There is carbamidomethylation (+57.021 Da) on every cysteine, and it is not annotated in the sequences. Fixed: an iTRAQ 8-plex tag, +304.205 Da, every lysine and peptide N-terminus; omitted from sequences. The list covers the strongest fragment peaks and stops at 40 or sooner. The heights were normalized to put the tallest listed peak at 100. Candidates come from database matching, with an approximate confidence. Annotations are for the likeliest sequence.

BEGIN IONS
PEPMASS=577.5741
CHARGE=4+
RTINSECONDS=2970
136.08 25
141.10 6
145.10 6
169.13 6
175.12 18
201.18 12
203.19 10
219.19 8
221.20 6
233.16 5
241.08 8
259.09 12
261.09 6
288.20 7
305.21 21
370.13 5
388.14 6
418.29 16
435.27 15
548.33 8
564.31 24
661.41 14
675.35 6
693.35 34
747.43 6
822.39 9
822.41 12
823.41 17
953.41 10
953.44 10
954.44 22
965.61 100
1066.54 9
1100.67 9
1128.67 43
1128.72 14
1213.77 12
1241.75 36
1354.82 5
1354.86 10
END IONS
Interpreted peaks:
175.12 y1+ +R
288.20 y2+ +I
435.27 y3+ +F
564.31 y4+ +E
693.35 y5+ +E
822.39 y6+ +E
953.44 y7+ +M
1066.54 y8+ +L
418.29 b1+ +I
965.61 b3+ +KD
1128.67 b4+ +Y
1241.75 b5+ +L
1354.86 b6+ +L
675.35 y5-H2O+
1213.77 a5+
136.08 imm. Y
305.21 cleaved tag
Sequences that fit: {"IKDYLLMEEEFIR": 0.99}
Monoisotopic mass: 2306.2806 Da
Error: -5.7 ppm
Cleavages seen: 11 of 12
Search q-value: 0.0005
Protein match: 26S proteasome regulatory subunit 4 (Psmc1, P62192)
Position in protein: 68-80
Organism: Mus musculus
Measured neutral mass: 2306.267 Da
Stretches of unproven order: K2-D3

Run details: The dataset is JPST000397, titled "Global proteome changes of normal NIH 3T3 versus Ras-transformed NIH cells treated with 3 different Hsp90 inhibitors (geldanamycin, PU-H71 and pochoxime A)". Sample from Mus musculus. The sample: material: cultured fibroblast cells; time: 24 h treatment; medium: DMEM with 10% fetal bovine serum; mixed in run: normal NIH-3T3 and Ras-transformed NIH-3T3 cells treated with vehicle (DMSO), geldanamycin, PU-H71 or pochoxime A. The digesting enzyme was trypsin. Instrument = TripleTOF 5600.